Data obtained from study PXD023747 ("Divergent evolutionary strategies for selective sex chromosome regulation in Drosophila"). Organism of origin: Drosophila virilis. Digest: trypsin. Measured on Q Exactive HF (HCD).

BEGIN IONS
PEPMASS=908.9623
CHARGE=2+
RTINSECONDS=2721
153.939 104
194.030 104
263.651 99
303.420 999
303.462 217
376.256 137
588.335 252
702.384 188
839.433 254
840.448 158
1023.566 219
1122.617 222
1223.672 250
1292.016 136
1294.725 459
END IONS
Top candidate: TSGNYATVIAHNPDTKK
Match probability: 0.99
Modifications: none
Mass error: -0.8 ppm
Share of listed intensity explained: 52%
Backbone bonds with an ion: 8 of 16
Protein: Large ribosomal subunit protein uL2 (Dvir\GJ12374, B4LDV0)
Residues: 129-145
Ions assigned:
ion	m/z
y12	1294.725
y7	839.433
y5	588.335
y11	1223.672
y10	1122.617
y9	1023.566
y6	702.384
y3	376.256